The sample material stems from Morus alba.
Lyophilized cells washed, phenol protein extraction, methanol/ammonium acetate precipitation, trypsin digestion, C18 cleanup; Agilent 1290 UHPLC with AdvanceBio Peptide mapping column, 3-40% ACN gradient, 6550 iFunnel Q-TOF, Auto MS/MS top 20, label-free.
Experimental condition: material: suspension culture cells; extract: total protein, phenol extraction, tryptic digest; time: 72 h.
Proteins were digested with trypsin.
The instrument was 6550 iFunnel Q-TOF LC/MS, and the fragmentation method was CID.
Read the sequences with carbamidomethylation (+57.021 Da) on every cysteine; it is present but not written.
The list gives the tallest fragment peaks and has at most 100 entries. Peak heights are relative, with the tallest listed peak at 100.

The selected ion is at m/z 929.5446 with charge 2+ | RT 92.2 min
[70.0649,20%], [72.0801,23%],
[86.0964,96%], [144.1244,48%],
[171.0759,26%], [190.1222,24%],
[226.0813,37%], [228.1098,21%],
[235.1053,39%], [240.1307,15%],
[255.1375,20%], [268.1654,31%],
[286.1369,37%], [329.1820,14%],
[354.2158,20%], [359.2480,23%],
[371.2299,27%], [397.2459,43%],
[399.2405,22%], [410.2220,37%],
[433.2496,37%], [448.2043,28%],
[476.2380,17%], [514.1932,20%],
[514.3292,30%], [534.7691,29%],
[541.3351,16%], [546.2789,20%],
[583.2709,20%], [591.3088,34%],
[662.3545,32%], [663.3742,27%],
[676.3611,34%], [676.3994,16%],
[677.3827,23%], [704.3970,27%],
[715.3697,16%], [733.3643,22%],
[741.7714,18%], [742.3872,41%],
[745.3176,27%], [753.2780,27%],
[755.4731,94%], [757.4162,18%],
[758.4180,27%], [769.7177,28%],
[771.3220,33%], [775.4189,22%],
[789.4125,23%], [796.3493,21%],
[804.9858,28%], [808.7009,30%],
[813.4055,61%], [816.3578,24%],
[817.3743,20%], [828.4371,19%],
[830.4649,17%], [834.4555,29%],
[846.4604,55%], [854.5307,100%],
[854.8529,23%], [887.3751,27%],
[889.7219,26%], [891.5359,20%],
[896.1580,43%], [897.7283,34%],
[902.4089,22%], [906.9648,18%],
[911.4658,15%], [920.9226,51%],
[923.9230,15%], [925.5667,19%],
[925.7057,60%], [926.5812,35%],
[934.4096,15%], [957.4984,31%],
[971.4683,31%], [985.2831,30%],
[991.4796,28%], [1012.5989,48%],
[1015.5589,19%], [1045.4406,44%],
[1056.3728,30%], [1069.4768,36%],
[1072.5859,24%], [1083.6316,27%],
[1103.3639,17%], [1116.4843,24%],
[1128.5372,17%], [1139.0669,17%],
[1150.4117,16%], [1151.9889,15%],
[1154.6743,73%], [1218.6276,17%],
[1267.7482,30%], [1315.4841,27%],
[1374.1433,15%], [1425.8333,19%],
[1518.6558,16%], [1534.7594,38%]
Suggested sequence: YAVVSAIAASAVPSLVLAR
Posterior probability: 0.99
Alternative assignments: none in contention
Molecular formula: C85H144N22O24; Mass error: +1.2 ppm; Intensity explained: 27%; Cleavages seen: 9 of 18; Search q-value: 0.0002; Source protein: 60S ribosomal protein L4 (L484_003849, W9S2S7)
Interpreted peaks: y8 at 854.5307, imm(L/I) at 86.0964, y7 at 755.4731, y12 at 1154.6743, b9 at 846.4604, y10 at 1012.5989, b2 at 235.1053, b4 at 433.2496, b6 at 591.3088, y13 at 1267.7482, y11 at 1083.6316, b7 at 704.3970, imm(V) at 72.0801, b8 at 775.4189, imm(P) at 70.0649, b9-H2O at 828.4371, y9 at 925.5667, y15 at 1425.8333, b8-H2O at 757.4162